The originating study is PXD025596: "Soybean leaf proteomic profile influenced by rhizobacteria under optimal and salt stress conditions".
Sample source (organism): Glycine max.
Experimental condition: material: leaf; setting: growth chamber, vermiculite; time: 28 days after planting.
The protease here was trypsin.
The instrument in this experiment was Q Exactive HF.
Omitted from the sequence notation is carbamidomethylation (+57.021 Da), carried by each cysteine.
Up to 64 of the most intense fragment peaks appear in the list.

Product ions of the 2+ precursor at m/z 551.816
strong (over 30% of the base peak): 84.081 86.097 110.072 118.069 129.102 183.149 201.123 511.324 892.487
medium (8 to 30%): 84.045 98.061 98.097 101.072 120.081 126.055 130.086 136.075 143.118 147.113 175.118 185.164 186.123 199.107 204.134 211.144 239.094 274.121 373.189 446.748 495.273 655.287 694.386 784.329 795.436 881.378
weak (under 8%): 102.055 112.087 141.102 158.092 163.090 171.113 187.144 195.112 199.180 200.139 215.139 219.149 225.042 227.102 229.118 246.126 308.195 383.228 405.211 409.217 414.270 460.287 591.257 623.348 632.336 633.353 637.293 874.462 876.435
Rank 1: LPPTAYTALR
Certainty: 99%
Close rivals: n/a
PTMs: none
Molecular formula: C51H83N13O14
Matched intensity: 36%
Protein match: Peptidase A1 domain-containing protein (LOC100796818, I1KYC4)
Protein's organism: Glycine max
Measured neutral mass: 1101.617 Da
Labelled peaks: y1 (175.118), y4 (460.287), y5 (623.348), y6 (694.386), y7 (795.436), y8 (892.487), y8++ (446.748), y9++ (495.273), b2 (211.144), b3 (308.195), y1-NH3 (158.092), a2 (183.149), immonium L/I (86.097), immonium R-NH3 (112.087), immonium Y (136.075)